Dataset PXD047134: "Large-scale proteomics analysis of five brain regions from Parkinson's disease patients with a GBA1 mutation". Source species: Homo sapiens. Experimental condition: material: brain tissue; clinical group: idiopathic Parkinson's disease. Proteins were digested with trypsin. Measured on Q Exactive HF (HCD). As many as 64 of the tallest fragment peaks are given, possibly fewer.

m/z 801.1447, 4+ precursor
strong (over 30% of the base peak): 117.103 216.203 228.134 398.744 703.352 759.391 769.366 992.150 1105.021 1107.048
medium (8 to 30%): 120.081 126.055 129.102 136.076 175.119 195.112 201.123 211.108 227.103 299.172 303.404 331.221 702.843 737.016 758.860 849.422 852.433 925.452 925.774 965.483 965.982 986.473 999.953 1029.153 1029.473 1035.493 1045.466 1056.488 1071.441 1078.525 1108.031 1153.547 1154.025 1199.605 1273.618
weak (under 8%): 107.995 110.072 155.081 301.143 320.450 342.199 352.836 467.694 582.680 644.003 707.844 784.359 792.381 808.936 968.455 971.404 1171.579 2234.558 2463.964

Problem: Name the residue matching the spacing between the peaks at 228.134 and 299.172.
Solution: Subtraction gives 71.038, which matches the residue mass of alanine (A) (71.037).

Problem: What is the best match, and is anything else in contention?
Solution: VQAENDFGKGPEPESVIGYSGEDLPSAPRR
Assignment confidence: firm, 99%
Alternatives: none

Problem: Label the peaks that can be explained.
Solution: 175.119 y1, 331.221 y2, 342.199 y6++, 398.744 y7++, 702.843 y13++, 759.391 y14++, 808.936 y15++, 852.433 y16++, 965.483 y18++, 644.003 y18+++, 1078.525 y20++, 1107.048 y21++, 1199.605 y23++, 925.452 y26+++, 968.455 y27+++, 992.150 y28+++, 228.134 b2, 299.172 b3, 211.108 b2-NH3, 1029.473 b10-NH3, 784.359 b15-H2O++, 155.081 GP internal, 227.103 PE internal, 120.081 Imm-F, 136.076 Imm-Y, 965.982 y18++ isotope

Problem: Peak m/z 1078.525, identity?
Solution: m/z 1078.525, ion y20++, the last 20 residues (PEPESVIGYSGEDLPSAPRR), charge 2+.

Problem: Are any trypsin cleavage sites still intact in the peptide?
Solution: The peptide has 2, after K9 and R29.

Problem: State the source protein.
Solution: Isoform 4 of Neurofascin (NFASC, O94856-4), residues 801 to 830.

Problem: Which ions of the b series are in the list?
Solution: b2 and b3.